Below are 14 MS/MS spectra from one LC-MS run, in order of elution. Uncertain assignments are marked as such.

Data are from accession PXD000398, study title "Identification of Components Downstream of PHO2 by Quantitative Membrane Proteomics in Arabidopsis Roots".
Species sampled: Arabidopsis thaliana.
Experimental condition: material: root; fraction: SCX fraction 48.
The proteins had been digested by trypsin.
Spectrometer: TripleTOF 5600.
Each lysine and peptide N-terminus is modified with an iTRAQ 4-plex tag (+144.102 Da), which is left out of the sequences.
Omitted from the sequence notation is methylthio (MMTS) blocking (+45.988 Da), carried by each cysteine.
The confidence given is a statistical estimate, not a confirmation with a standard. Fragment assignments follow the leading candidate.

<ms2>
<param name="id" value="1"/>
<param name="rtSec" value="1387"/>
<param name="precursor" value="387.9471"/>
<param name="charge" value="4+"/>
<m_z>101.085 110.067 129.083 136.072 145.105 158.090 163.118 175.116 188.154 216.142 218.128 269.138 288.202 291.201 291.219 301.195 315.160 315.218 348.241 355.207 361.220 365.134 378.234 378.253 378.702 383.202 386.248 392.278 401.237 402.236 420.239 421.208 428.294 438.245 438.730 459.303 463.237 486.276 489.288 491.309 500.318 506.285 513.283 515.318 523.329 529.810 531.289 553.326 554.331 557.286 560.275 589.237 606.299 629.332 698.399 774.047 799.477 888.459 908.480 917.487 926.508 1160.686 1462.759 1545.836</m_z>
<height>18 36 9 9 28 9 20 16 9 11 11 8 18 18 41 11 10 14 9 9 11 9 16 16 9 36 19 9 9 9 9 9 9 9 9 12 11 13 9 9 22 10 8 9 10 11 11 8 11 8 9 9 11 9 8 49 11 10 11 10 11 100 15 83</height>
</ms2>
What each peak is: no assignments
Candidate: none found

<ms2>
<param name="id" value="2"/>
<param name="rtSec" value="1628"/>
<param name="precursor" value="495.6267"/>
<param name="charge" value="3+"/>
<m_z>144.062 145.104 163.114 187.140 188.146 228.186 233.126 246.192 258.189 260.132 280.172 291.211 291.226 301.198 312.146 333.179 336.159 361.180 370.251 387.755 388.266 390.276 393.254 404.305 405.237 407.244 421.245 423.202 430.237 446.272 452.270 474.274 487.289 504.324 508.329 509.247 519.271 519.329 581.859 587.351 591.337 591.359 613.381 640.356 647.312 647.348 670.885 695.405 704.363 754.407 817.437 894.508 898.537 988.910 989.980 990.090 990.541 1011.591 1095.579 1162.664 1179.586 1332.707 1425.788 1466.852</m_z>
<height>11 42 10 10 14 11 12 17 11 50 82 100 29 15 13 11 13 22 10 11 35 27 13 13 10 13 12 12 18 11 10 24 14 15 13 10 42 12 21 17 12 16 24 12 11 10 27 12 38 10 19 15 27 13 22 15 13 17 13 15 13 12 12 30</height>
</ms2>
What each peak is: no assignments
Candidate: none found

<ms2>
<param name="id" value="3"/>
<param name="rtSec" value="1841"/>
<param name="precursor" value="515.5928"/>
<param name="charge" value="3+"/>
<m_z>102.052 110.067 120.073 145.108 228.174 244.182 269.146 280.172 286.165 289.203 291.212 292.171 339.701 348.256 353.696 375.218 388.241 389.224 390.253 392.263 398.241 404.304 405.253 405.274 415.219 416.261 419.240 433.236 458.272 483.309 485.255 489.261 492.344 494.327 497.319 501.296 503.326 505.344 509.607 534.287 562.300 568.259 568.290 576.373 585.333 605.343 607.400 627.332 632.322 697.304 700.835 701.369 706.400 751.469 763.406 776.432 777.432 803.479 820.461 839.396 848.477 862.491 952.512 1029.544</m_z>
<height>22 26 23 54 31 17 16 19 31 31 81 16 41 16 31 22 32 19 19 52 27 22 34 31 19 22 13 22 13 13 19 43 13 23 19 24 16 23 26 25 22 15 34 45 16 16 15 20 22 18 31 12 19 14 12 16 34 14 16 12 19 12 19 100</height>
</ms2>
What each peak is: no assignments
Candidate: no reliable match

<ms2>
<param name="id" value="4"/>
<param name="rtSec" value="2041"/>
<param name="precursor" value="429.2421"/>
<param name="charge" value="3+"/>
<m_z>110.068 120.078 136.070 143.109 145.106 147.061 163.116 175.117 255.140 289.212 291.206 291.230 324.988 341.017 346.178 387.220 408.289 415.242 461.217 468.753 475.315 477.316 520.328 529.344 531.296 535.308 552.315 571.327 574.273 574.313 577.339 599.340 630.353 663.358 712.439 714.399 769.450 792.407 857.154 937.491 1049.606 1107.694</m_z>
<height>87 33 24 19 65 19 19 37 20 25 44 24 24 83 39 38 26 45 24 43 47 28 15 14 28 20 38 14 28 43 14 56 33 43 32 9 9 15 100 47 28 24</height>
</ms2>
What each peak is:
y1: 175.117
y3: 346.178
y4: 461.217
b4: 599.340
b5: 712.439
immonium F: 120.078
Candidate: HVAFILDGNR
Probability: 60%

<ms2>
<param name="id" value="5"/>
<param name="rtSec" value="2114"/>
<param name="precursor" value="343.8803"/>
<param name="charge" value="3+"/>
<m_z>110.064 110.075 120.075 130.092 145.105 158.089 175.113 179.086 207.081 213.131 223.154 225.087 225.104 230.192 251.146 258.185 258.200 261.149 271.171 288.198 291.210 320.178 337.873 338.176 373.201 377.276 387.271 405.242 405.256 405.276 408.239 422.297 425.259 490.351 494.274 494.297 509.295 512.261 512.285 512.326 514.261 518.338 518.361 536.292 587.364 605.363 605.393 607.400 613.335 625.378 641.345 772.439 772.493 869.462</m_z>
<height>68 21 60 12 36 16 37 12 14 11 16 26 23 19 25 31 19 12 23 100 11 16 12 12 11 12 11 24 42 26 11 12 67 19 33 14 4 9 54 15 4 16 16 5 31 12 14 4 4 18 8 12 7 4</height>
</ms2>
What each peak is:
y2: 288.198
y3: 425.259
y3++: 213.131
y4: 512.285
y5: 625.378
y6: 772.439
b1: 258.185
b2: 405.256
b3: 518.338
b4: 605.363
y1-NH3: 158.089
y2-NH3: 271.171
y4-H2O: 494.274
b4-H2O: 587.364
a1: 230.192
a3: 490.351
parent-H2O+++: 337.873
int ISH: 338.176
tag ion: 145.105
Candidate: LFISHLR
Probability: 90%
Share of listed intensity explained: 49%

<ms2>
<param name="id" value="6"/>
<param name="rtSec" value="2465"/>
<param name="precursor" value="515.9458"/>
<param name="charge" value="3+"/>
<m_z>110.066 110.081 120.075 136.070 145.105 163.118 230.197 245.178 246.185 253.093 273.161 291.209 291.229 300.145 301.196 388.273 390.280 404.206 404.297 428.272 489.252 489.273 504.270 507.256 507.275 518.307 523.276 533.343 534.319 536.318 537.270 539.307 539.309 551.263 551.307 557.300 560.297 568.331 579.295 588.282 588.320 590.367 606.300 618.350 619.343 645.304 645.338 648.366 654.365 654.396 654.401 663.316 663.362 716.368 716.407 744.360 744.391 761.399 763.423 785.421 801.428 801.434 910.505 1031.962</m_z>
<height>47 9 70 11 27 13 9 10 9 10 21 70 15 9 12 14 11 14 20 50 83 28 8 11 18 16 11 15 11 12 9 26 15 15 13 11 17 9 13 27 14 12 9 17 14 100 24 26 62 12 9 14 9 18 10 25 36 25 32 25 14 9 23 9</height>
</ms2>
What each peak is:
y2: 404.297
y3: 533.343
y4: 648.366
y5: 785.421
b2: 404.206
b5: 761.399
b7++: 507.256
y7-H2O++: 489.273
b5-NH3: 744.391
a1: 245.178
a3: 523.276
Candidate: QMFPLHDELK
Probability: 70%

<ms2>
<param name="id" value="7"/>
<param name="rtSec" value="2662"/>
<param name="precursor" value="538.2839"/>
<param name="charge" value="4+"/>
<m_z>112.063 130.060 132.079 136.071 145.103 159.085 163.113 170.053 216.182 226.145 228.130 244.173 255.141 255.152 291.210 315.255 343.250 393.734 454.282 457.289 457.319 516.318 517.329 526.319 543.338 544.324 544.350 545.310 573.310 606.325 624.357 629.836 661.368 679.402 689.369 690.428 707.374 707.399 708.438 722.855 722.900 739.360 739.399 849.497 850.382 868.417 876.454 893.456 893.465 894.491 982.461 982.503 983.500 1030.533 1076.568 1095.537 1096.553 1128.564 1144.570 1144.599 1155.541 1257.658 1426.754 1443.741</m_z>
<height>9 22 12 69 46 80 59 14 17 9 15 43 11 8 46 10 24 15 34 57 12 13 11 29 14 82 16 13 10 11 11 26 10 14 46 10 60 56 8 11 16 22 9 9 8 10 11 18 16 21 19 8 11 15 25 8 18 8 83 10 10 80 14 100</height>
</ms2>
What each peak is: no assignments
Candidate: not identified

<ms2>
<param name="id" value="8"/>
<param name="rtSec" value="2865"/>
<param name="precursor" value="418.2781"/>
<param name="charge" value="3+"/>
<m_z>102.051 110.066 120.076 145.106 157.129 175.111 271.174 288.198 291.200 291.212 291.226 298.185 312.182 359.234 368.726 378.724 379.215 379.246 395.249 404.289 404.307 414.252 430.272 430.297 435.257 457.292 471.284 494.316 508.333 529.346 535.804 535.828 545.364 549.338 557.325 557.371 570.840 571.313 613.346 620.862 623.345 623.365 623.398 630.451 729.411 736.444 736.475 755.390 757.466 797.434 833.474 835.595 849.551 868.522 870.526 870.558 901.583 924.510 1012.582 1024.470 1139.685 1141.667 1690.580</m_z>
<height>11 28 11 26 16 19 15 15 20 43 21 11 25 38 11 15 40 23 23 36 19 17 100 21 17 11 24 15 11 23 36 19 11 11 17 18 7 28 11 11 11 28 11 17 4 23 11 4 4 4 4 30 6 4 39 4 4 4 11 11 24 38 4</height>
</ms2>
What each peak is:
y1: 291.212
b2: 395.249
b3: 494.316
b4++: 312.182
b5: 736.444
b5++: 368.726
tag ion: 145.106
Candidate: LHVELILK
Probability: 80%

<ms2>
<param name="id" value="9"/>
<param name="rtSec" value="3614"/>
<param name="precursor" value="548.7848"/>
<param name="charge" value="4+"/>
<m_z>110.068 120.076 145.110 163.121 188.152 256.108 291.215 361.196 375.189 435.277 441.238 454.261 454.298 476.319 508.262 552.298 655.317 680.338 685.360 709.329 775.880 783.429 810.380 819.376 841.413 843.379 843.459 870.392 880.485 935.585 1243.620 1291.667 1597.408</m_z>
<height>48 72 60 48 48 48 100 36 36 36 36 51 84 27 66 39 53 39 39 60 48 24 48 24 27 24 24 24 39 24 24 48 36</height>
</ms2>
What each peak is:
y1: 291.215
b3: 508.262
b4: 655.317
b5: 841.413
b12++: 775.880
b13++: 819.376
b13-H2O++: 810.380
a1: 188.152
immonium H: 110.068
tag ion: 145.110
Candidate: AEYFWSHGLISDSTYK
Probability: 45%

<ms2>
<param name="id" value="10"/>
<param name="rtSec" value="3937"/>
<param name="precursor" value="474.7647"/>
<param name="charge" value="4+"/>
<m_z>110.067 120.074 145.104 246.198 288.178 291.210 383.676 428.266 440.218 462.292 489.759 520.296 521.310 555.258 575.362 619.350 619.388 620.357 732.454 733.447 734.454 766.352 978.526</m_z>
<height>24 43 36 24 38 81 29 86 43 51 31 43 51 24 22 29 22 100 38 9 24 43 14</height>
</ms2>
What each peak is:
y1: 291.210
y4: 575.362
y4++: 288.178
b4: 555.258
b6: 766.352
b6++: 383.676
b7++: 440.218
b8: 978.526
b8++: 489.759
Candidate: GHTDPNIVVMLIGNK
Probability: 80%

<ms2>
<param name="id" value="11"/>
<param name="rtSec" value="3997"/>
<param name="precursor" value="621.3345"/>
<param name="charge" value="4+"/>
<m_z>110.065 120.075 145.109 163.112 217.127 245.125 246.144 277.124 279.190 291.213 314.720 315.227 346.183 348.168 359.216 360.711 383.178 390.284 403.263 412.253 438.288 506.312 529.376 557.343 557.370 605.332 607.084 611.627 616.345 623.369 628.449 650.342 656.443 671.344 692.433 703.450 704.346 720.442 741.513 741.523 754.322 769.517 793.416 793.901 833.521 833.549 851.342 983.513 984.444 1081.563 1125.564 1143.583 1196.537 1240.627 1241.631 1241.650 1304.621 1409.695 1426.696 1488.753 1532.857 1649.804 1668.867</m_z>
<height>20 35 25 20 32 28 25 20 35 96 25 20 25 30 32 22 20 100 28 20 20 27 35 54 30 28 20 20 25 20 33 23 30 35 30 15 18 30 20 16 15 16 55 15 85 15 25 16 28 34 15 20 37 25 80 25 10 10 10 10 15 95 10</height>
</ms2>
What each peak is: no assignments
Candidate: no confident match

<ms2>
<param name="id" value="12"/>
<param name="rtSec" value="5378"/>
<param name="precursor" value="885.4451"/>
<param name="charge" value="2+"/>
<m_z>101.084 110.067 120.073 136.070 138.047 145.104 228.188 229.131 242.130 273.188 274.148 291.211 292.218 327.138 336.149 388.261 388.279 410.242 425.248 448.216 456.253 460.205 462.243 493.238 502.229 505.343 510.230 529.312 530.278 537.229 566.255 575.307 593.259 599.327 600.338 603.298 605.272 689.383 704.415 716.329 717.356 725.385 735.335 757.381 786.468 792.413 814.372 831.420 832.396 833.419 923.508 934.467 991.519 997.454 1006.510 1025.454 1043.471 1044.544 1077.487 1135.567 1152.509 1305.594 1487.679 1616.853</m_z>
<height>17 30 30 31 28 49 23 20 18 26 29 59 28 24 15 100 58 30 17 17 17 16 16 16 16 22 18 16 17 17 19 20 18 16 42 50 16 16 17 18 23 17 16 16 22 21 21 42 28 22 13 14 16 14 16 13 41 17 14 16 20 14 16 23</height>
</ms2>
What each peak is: no assignments
Candidate: unknown

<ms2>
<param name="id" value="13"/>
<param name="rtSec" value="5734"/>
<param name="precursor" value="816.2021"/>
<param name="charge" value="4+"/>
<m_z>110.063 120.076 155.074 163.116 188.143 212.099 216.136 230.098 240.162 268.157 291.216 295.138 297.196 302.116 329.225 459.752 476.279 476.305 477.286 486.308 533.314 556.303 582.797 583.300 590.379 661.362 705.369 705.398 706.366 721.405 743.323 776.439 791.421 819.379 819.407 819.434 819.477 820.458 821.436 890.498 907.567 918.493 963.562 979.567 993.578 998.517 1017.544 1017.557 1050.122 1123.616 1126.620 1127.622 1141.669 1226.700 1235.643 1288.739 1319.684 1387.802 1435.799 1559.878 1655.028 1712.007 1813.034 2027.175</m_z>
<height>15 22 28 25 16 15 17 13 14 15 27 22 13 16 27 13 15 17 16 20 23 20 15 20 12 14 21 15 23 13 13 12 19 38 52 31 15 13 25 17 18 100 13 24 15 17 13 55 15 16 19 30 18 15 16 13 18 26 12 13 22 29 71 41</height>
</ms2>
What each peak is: no assignments
Candidate: unknown

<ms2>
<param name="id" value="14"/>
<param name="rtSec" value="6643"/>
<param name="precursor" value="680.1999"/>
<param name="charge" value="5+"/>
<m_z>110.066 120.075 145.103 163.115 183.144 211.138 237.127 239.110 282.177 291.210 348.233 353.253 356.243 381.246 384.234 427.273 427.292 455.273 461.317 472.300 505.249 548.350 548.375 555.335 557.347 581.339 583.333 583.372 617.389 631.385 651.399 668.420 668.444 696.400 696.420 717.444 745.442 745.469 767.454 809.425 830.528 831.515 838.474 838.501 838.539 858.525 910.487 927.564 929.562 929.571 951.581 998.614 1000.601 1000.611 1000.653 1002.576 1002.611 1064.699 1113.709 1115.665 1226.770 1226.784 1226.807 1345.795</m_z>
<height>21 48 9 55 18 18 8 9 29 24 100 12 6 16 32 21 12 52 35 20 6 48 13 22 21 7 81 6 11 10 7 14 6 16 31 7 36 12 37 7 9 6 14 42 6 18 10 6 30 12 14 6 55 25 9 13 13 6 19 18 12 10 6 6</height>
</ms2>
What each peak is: no assignments
Candidate: no confident match